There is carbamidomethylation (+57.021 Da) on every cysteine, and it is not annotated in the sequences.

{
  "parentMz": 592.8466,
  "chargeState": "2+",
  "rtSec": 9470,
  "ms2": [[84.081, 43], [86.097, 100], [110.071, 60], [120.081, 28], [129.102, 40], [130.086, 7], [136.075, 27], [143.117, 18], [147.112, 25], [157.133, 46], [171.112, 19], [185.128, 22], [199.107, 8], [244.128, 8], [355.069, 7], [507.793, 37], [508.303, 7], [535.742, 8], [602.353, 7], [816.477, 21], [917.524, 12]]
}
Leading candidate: GLPTTLVDQLK - 99%
Monoisotopic mass: 1183.6812 Da; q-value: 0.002; Organism: Pseudomonas putida; Observed mass: 1183.679 Da; Stretches of unproven order: G1-L2, T5-L6, V7-L10
What each peak is:
86.097 immonium L/I
84.081 immonium K-NH3
129.102 y1-H2O
507.793 y9^2
147.112 y1
816.477 y7
171.112 b2
143.117 a2
917.524 y8
199.107 int. PT
602.353 y5
130.086 y1-NH3

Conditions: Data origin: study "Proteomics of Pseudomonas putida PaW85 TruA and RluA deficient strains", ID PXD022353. Sample source (organism): Pseudomonas putida KT2440. Sample details: strain: PaW85 (KT2440 isogenic); material: whole cells; genotype: truA deletion; medium: M9 glucose + casamino acids; time: mid-log phase. Proteins were digested with trypsin. The experiment used LTQ Orbitrap XL as its mass spectrometer.